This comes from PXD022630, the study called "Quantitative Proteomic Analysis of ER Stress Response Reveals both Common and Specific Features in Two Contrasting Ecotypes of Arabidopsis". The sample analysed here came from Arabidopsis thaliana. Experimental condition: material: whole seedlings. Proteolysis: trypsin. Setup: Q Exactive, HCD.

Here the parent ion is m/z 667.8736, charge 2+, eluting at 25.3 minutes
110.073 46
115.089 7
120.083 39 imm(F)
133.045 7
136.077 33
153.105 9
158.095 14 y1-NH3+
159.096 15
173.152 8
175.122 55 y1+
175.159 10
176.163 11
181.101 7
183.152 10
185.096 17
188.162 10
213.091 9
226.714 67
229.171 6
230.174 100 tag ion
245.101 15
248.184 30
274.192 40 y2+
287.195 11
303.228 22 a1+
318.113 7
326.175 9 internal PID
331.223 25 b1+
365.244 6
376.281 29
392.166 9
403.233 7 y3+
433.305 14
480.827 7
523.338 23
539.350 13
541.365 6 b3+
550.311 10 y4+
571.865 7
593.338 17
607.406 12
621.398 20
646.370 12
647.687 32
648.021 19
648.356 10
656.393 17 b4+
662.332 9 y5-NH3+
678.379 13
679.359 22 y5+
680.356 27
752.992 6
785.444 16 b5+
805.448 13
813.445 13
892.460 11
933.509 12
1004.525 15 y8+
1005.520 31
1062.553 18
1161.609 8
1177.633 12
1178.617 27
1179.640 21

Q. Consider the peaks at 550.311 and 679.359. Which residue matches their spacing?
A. Delta = 129.048; match: glutamate (E) (residue mass 129.043).

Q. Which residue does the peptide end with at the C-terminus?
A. Arginine, symbol R.

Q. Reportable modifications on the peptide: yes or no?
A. Modified: yes (a TMT 6/10/11-plex tag on the N-terminus).

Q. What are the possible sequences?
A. (tmt)-TPIDEFEVR
How sure: firm

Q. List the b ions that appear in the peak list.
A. b1, b3, b4 and b5.

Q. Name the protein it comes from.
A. Probable carboxylesterase 7 (CXE7, Q9ZQ91), residues 196 to 204 (not unique: other genes encoding it, 2).

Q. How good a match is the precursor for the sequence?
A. Error +18.4 ppm vs. calculated m/z 667.8613.

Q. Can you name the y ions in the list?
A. y1, y2, y3, y4, y5 and y8.